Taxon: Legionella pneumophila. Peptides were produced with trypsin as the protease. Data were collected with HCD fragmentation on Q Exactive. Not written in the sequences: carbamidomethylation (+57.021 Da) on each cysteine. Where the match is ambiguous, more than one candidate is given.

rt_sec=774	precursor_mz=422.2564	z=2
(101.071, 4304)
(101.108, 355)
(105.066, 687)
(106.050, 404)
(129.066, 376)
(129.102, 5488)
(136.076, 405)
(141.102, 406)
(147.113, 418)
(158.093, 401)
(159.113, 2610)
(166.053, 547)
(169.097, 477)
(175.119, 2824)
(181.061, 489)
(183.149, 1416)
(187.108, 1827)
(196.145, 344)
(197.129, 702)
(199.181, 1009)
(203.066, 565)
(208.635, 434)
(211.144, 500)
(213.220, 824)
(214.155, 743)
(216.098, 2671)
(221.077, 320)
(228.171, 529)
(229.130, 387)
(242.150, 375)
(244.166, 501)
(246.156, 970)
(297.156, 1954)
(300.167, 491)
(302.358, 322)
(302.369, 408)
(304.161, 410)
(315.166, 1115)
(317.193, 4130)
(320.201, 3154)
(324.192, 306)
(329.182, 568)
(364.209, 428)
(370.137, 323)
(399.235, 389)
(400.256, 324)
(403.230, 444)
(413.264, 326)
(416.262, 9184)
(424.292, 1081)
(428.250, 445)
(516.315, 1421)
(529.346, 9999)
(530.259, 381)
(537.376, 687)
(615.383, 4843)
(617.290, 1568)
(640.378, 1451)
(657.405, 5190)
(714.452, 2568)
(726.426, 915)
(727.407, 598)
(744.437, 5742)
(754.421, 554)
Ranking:
  VSQIVAAR - secure
Monoisotopic mass: 842.4974 Da; Precursor mass error: +1.0 ppm; Explained intensity: 63%; Measured neutral mass: 842.498 Da; Residues the ladder does not order: none
Fragment annotation:
* 529.346 = y5
* 416.262 = y4
* 744.437 = y7
* 657.405 = y6
* 101.071 = imm. Q
* 317.193 = y3
* 175.119 = y1
* 216.098 = internal-SQ
* 159.113 = a2
* 297.156 = b3-H2O
* 187.108 = b2
* 640.378 = y6-NH3
* 315.166 = b3
* 246.156 = y2
* 726.426 = y7-H2O
* 214.155 = internal-QI-CO
* 727.407 = y7-NH3
* 329.182 = internal-SQI
* 300.167 = y3-NH3
* 169.097 = b2-H2O
* 428.250 = b4
* 208.635 = y4++
* 364.209 = y7-NH3++
* 158.093 = y1-NH3
* 399.235 = y4-NH3
* 229.130 = y2-NH3
* 242.150 = internal-QI
* 400.256 = a4
Another precursor seems to contribute: KVVLVER, 2+, precursor 421.78. Ions: b2 228.171, y2 304.161, y3 403.230, y4 516.315, y5 615.383, y6 714.452